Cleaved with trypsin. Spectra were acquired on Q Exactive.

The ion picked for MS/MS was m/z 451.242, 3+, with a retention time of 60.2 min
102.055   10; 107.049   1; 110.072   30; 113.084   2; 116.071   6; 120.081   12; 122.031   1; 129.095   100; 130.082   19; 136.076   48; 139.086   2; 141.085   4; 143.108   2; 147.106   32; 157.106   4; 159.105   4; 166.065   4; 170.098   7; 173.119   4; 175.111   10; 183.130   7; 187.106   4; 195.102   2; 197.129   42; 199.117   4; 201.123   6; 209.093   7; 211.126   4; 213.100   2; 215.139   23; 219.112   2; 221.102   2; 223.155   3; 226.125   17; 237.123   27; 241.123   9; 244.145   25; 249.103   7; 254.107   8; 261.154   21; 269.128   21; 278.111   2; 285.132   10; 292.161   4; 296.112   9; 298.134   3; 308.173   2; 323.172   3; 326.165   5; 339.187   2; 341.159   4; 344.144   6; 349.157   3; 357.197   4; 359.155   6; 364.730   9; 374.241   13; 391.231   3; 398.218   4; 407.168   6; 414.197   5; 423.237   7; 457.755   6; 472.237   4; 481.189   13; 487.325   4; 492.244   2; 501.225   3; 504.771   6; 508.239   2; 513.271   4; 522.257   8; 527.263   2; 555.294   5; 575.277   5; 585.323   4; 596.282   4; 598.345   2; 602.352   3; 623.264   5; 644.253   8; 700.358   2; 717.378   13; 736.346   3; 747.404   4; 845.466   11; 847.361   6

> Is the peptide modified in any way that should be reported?
No, nothing to report.

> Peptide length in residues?
The peptide is 11 residues long.

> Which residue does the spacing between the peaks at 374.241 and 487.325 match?
The residue matching the gap of 113.084 is leucine or isoleucine (L/I), residue mass 113.084.

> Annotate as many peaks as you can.
* 261.154 = y2+ +NK
* 374.241 = y3+ +L
* 487.325 = y4+ +I
* 602.352 = y5+ +D
* 717.378 = y6+ +D
* 845.466 = y7+ +K
* 423.237 = y7++
* 504.771 = y8++ +Y
* 555.294 = y9++ +T
* 585.323 = y5-NH3+
* 700.358 = y6-NH3+
* 326.165 = b3-H2O+
* 102.055 = a1+
* 215.139 = a2+
* 344.144 = DDI internal
* 359.155 = KDD internal
* 472.237 = KDDI internal
* 508.239 = TYKD internal
* 136.076 = imm(Y)

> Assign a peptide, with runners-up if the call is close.
EITYKDDILNK
Assignment confidence: 0.99

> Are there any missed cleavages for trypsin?
The count is 1, after K5.

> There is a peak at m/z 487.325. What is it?
The peak at m/z 487.325 is assigned to y4+, which represents the last 4 residues (ILNK), charge 1+.

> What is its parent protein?
Pyruvate:ferredoxin (Flavodoxin) oxidoreductase (GFG18_03360, A0A6C7WNV7), residues 790 to 800 (not unique: other genes encoding it, 3).